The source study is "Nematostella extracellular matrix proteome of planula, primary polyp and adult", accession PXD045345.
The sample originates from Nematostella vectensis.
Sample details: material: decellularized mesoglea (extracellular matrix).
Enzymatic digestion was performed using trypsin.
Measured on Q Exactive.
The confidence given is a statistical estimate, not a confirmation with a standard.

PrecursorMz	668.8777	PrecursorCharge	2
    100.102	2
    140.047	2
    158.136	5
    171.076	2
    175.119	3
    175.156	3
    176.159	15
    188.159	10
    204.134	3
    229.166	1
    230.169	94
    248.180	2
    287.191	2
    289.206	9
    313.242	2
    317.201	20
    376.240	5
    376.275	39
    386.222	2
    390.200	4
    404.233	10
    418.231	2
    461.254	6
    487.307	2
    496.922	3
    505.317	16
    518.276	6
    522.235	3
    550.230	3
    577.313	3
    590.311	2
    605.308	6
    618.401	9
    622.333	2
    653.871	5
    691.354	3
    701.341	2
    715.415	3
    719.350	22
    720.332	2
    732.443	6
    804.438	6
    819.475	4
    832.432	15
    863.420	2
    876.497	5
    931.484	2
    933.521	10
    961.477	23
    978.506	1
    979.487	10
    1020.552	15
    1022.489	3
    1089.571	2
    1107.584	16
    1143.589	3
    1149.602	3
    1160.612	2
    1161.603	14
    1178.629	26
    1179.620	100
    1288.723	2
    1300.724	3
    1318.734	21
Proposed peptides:
* [+229.1629]-SSGGSNLEK[+229.1629], probability 99%
Modifications: a TMT 6/10/11-plex tag on the N-terminus and a TMT 6/10/11-plex tag on K9; Elemental formula: C50[13C]8H99N13[15N]2O20; Theoretical neutral mass: 1335.7400 Da; Matched intensity: 54%; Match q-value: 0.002; Species: Nematostella vectensis; Precursor neutral mass: 1335.741 Da
Interpreted peaks:
m/z 230.169: cleaved tag
m/z 376.275: y1
m/z 961.477: b8
m/z 719.350: b6
m/z 317.201: b1
m/z 505.317: y2
m/z 1020.552: y8
m/z 832.432: b7
m/z 933.521: y7
m/z 404.233: b2
m/z 618.401: y3
m/z 289.206: a1
m/z 804.438: a7
m/z 605.308: b5
m/z 518.276: b4
m/z 461.254: b3
m/z 732.443: y4
m/z 876.497: y6
m/z 376.240: a2
m/z 819.475: y5
m/z 577.313: a5
m/z 691.354: a6
m/z 715.415: y4-NH3
m/z 487.307: y2-H2O
m/z 386.222: b2-H2O
m/z 701.341: b6-H2O